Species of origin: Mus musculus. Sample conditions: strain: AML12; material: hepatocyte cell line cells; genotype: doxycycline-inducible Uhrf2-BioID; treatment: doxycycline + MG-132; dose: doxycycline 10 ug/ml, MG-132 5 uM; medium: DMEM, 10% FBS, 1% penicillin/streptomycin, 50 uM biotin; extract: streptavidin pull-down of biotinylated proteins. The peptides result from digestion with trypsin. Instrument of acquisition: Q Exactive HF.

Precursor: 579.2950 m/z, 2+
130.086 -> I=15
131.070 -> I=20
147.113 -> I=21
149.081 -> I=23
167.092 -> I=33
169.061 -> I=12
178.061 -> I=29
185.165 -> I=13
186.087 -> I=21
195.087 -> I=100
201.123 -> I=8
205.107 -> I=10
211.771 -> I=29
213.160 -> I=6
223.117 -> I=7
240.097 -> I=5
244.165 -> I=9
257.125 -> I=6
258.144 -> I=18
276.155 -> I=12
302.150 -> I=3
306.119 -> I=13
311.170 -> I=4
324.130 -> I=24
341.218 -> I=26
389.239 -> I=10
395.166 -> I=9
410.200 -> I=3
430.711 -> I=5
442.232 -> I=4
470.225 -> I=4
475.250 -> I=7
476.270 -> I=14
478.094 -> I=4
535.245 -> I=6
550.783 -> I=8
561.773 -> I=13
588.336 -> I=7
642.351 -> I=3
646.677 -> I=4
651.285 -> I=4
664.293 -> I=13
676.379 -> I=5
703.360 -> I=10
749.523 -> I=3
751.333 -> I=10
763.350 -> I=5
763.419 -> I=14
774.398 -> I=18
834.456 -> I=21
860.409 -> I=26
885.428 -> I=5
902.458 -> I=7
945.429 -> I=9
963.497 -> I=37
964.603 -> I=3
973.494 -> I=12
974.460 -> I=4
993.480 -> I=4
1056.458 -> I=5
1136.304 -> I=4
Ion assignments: y1 +K = 147.113, y2 +E = 276.155, y3 +L = 389.239, y4 +S = 476.270, y7 +SSL = 763.419, y8 +A = 834.456, y9 +E = 963.497, y10++ +H = 550.783, b2 +GH = 195.087, b3 +E = 324.130, b4 +A = 395.166, y1-NH3 = 130.086, y2-H2O = 258.144, b3-H2O = 306.119, b8-H2O = 751.333, a2 = 167.092, int. SL = 201.123
Possible peptides:
1) GHEASSLSLEK	0.99
Modified residues: none
Mass error: +2.6 ppm
Backbone bonds with an ion: 8 of 10
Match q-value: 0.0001
From protein: MAX gene-associated protein (Mga, A2AWL7)
Residues: 313-323
Organism: Mus musculus
Measured neutral mass: 1156.575 Da
Stretches of unproven order: S5-L7
Likely co-fragmented peptide: GQAQADLAQEK (2+, m/z 579.79): b2 = 186.087, b3 = 257.125, y4 = 475.250, y5 = 588.336, y6 = 703.360, y7 = 774.398, y8 = 902.458, y9 = 973.494